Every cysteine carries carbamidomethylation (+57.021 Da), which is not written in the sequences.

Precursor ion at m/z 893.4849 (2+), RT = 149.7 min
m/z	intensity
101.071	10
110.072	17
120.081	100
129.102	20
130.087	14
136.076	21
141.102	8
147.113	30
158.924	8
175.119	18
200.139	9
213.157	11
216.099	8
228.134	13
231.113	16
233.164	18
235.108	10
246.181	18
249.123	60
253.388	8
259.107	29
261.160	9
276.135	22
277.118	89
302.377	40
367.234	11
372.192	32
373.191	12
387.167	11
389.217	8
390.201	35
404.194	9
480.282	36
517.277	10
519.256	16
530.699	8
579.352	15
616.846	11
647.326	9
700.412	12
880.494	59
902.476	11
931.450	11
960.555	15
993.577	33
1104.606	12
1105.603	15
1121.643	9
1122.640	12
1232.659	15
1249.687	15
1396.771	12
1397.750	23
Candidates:
1. EFLFQQLGMLVSFVK, near certain, 99%
Chemical formula: C86H132N18O21S
Error: +1.0 ppm
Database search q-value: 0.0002
Measured neutral mass: 1784.955 Da
Residues whose order the peaks leave open: E1-F2, G8-L10, S12-F13
Identified fragments: 101.071 = immonium Q; 120.081 = immonium F; 129.102 = y1-H2O; 130.087 = y1-NH3; 147.113 = y1; 213.157 = internal LV; 233.164 = internal FL-CO; 235.108 = internal SF; 246.181 = y2; 249.123 = a2; 259.107 = b2-H2O; 261.160 = internal FL; 276.135 = internal FQ; 277.118 = b2; 372.192 = b3-H2O; 373.191 = b3-H2O 13C; 389.217 = internal LFQ; 390.201 = b3; 404.194 = internal FQQ; 480.282 = y4; 517.277 = internal LFQQ; 519.256 = b4-H2O; 579.352 = y5; 647.326 = b5-H2O; 880.494 = y8; 993.577 = y9; 1104.606 = y10-NH3; 1105.603 = y10-NH3 13C; 1121.643 = y10; 1122.640 = y10 13C; 1232.659 = y11-NH3; 1249.687 = y11; 1396.771 = y12

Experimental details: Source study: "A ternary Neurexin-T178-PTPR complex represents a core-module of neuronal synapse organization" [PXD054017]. The study covers Mus musculus and Rattus norvegicus. Recorded for this sample: material: brain membrane fraction; treatment: none (input membranes); method: Q Exactive HF-X, HCD top25. Enzyme: trypsin. Note that fragmentation was by HCD.